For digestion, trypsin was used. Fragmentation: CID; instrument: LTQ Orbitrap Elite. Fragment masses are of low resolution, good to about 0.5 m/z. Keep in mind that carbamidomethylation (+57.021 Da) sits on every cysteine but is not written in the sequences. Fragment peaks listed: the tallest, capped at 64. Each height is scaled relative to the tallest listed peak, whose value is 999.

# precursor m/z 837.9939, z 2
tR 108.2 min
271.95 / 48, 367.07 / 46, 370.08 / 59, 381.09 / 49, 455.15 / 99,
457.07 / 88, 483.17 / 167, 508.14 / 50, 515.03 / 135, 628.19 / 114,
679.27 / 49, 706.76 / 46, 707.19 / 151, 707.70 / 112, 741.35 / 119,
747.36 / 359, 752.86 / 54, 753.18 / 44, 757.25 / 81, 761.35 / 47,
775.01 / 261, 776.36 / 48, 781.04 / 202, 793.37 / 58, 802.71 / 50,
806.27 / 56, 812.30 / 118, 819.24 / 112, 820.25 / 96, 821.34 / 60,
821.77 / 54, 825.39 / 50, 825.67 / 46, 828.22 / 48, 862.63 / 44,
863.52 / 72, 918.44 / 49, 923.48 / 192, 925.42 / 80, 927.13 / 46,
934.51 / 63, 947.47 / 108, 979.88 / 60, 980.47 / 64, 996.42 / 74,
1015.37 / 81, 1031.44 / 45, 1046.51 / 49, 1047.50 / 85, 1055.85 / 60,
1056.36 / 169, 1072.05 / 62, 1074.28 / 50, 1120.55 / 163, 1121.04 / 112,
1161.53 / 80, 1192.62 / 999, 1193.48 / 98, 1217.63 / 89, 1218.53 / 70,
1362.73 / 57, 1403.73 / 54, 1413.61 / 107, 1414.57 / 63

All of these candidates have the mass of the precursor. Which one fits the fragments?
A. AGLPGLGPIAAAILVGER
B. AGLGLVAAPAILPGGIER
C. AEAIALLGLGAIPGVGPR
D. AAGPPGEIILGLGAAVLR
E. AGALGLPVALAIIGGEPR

Best fit: E
Matched fragment ions of the b and y series: 5 for A, 7 for B, 4 for C, 3 for D and 18 for E.

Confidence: 99%
Annotation: y2 271.95 | b5 370.08 | a6 455.15 | b6 483.17 | y5 515.03 | y6 628.19 | b8 679.27 | y7 741.35 | y17-H2O++ 793.37 | y8 812.30 | b10 863.52 | y9 925.42 | b11 934.51 | y10 996.42 | b12 1047.50 | y12 1192.62 | y12 iso1 1193.48 | b14 1217.63 | b14 iso1 1218.53 | y14 1362.73 | b16 1403.73